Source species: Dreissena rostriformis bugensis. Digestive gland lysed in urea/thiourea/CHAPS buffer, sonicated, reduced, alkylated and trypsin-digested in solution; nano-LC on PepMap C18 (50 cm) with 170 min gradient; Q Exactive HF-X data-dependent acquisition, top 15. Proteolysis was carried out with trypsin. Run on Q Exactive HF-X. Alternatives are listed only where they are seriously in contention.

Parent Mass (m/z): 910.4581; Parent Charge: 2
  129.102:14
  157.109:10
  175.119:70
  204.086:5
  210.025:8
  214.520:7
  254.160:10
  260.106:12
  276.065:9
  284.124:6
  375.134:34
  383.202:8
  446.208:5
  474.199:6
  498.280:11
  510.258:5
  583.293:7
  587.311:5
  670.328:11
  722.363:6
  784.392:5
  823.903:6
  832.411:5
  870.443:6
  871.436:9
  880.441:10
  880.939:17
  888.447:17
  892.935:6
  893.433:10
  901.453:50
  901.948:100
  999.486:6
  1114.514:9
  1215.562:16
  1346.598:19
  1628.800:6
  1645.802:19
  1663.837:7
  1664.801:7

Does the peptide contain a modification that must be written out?
No, none.

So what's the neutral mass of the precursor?
The calculation (m/z − 1.00728) × 2 returns 1818.902 Da.

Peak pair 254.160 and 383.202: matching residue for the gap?
Gap: 129.042 | Match: glutamate (E) | Residue mass: 129.043

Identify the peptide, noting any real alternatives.
1. RPETTHQVSFLFSDR - 0.99

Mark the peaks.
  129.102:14 ?
  157.109:10 y1-H2O
  175.119:70 y1
  204.086:5 ?
  210.025:8 ?
  214.520:7 ?
  254.160:10 b2
  260.106:12 ?
  276.065:9 ?
  284.124:6 ?
  375.134:34 ?
  383.202:8 b3
  446.208:5 ?
  474.199:6 ?
  498.280:11 ?
  510.258:5 b9-NH3(2+)
  583.293:7 b10-H2O(2+)
  587.311:5 ?
  670.328:11 ?
  722.363:6 b6
  784.392:5 y6
  823.903:6 y14-NH3(2+)
  832.411:5 y14(2+)
  870.443:6 ?
  871.436:9 y7
  880.441:10 ?
  880.939:17 ?
  888.447:17 ?
  892.935:6 ?
  893.433:10 ?
  901.453:50 precursor-H2O(2+)
  901.948:100 precursor-NH3(2+)
  999.486:6 ?
  1114.514:9 ?
  1215.562:16 ?
  1346.598:19 ?
  1628.800:6 b14-NH3
  1645.802:19 b14
  1663.837:7 y14
  1664.801:7 ?